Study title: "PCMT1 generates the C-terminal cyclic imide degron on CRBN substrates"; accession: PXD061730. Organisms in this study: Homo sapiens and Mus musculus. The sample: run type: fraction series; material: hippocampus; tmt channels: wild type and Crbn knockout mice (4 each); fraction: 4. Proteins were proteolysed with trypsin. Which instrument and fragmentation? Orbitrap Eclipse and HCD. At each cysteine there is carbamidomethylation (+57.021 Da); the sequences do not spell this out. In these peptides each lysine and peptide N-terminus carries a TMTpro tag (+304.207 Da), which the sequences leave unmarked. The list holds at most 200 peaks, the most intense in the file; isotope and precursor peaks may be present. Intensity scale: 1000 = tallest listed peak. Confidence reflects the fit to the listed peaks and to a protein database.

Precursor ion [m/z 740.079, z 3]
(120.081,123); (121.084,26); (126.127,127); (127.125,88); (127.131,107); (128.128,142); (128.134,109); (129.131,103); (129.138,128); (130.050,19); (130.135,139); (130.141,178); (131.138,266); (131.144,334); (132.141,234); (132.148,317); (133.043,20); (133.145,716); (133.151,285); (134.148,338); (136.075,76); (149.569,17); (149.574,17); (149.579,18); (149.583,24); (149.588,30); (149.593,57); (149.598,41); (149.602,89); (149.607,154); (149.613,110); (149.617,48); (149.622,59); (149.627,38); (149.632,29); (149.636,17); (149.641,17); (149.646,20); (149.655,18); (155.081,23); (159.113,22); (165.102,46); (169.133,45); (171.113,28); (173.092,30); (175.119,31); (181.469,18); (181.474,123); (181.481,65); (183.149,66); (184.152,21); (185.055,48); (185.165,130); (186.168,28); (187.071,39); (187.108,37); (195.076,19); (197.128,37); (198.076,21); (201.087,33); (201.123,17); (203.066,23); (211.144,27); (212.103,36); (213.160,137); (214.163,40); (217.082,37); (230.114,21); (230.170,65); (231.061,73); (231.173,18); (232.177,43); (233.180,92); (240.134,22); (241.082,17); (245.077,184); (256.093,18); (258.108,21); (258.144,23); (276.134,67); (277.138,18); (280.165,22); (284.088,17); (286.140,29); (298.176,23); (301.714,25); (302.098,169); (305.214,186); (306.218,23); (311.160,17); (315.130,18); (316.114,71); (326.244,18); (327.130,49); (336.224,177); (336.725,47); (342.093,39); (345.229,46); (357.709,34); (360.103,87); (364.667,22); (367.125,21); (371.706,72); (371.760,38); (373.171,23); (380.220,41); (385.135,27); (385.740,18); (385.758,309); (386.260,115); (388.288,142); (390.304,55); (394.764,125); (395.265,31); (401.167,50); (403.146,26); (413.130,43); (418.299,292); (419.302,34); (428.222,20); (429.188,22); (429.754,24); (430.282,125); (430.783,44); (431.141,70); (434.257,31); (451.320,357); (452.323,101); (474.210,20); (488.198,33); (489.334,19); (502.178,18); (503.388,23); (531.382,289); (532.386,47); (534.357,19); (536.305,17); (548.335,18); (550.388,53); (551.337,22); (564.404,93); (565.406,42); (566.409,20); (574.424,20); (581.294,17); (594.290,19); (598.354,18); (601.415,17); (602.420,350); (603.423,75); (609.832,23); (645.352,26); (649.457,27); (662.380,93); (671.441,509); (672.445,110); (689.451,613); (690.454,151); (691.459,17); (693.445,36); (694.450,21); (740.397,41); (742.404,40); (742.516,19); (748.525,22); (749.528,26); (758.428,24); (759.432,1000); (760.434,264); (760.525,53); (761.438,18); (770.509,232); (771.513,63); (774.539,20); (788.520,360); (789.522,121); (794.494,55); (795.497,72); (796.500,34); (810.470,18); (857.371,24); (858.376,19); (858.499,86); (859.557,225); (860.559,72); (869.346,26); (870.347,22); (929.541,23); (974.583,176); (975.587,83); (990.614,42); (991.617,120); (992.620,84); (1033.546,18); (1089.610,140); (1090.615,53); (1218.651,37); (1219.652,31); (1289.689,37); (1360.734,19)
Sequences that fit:
* LIASVADDEAAVPNN[Ammonia-loss]K - very low
* LIASVADDEAAVPN[Ammonia-loss]NK - very low
The doubt is over which residue is modified.
Annotated peaks, taking the likeliest candidate: 451.320 y1+ | 548.335 y2+ | 662.380 y3+ | 759.432 y4+ | 380.220 y4++ | 858.499 y5+ | 429.754 y5++ | 929.541 y6+ | 418.299 b1+ | 531.382 b2+ | 602.420 b3+ | 689.451 b4+ | 788.520 b5+ | 859.557 b6+ | 974.583 b7+ | 1089.610 b8+ | 1218.651 b9+ | 1289.689 b10+ | 1360.734 b11+ | 645.352 y3-NH3+ | 742.404 y4-NH3+ | 371.706 y4-NH3++ | 671.441 b4-H2O+ | 770.509 b5-H2O+ | 390.304 a1+ | 503.388 a2+ | 574.424 a3+ | 760.525 a5+ | 159.113 internal SV-CO | 169.133 internal VP-CO | 171.113 internal VA | 173.092 internal EA-CO | 187.071 internal AD | 187.108 internal SV | 197.128 internal VP | 201.087 internal EA | 203.066 internal DD-CO | 212.103 internal PN | 217.082 internal DE-CO | 231.061 internal DD | 240.134 internal ASV-H2O | 245.077 internal DE | 258.144 internal ASV | 286.140 internal VAD | 302.098 internal ADD | 316.114 internal DEA | 342.093 internal DDE-H2O | 360.103 internal DDE | 373.171 internal SVAD | 401.167 internal VADD | 431.141 internal ADDE | 305.214 tag ion | 126.127 reporter | 127.125 reporter | 127.131 reporter | 128.128 reporter | 128.134 reporter | 129.131 reporter | 129.138 reporter | 130.135 reporter | 130.141 reporter | 131.138 reporter | 131.144 reporter | 132.141 reporter | 132.148 reporter | 133.145 reporter | 133.151 reporter | 134.148 reporter | 306.218 tag ion iso1 | 419.302 b1+ iso1 | 452.323 y1+ iso1 | 532.386 b2+ iso1 | 603.423 b3+ iso1 | 672.445 b4-H2O+ iso1 | 690.454 b4+ iso1 | 691.459 b4+ iso2 | 760.434 y4+ iso1 | 761.438 y4+ iso2 | 771.513 b5-H2O+ iso1 | 789.522 b5+ iso1 | 860.559 b6+ iso1 | 975.587 b7+ iso1 | 1090.615 b8+ iso1 | 1219.652 b9+ iso1